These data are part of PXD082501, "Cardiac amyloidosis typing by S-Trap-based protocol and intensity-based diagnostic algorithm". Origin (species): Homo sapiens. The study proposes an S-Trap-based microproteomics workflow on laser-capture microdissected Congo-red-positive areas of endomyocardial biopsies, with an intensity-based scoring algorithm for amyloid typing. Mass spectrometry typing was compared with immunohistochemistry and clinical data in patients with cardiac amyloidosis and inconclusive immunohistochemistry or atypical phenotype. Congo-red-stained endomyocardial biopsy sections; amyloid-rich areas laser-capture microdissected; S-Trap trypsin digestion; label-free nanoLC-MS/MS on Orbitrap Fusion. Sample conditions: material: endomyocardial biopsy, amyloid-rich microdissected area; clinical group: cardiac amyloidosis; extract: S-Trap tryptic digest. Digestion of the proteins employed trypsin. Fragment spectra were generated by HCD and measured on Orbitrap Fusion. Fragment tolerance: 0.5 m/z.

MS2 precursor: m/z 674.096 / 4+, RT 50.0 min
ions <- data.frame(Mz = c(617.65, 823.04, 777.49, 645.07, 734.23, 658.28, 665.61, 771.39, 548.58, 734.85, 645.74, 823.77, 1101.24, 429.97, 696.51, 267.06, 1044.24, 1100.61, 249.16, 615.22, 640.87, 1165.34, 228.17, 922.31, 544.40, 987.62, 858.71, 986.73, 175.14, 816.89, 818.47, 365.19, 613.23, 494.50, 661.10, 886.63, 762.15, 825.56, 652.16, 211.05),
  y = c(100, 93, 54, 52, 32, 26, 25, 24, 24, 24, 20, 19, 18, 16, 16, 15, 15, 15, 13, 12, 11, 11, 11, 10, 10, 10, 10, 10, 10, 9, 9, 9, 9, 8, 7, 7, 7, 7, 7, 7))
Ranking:
- VQHELDEAEERADIAESQVNK[Methyl]LR, probability 80%
Neutral mass: 2692.355 Da
Annotated peaks: 175.14 = y1 | 211.05 = b2-NH3 | 228.17 = b2 | 365.19 = b3 | 544.40 = y4 | 548.58 = y14³⁺ | 615.22 = y16³⁺ | 658.28 = y17³⁺ | 696.51 = y18³⁺ | 734.23 = y19³⁺ | 762.15 = b13²⁺ | 771.39 = y6 | 777.49 = y20³⁺ | 818.47 = b14²⁺ | 823.04 = y21³⁺ | 886.63 = y15²⁺ | 922.31 = b8 | 986.73 = y17²⁺ | 987.62 = y8 | 1044.24 = y18²⁺ | 1100.61 = y19²⁺ | 1165.34 = y20²⁺